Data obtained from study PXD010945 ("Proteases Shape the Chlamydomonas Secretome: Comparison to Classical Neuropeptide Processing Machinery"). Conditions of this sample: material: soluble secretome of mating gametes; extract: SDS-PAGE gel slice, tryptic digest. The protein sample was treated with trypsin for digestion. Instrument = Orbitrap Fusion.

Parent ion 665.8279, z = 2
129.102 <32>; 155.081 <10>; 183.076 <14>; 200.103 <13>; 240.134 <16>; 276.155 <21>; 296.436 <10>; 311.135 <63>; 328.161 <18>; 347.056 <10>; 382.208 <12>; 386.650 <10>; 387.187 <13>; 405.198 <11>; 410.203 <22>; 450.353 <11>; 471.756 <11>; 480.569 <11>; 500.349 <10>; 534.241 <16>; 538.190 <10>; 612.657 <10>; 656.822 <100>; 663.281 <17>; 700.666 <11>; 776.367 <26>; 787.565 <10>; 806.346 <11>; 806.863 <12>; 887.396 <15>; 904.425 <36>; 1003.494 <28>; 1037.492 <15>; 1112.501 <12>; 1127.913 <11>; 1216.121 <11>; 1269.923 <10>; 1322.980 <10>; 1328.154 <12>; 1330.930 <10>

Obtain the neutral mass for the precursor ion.
Applying (m/z − 1.00728) × 2 yields 1329.641 Da.

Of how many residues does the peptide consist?
Residue count: 11.

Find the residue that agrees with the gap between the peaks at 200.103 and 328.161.
Measured gap 128.058 versus residue mass 128.059: a match to glutamine (Q).

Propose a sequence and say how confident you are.
QAQVQIEEEKE
Confidence in the match: confident, 99%

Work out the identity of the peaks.
y2 (276.155), y3 (405.198), y4 (534.241), y5 (663.281), y6 (776.367), y7 (904.425), y8 (1003.494), b2 (200.103), b3 (328.161), y3-H2O (387.187), y7-NH3 (887.396), b2-NH3 (183.076), b3-NH3 (311.135), b4-NH3 (410.203), b9-H2O (1037.492), p-H2O++ (656.822)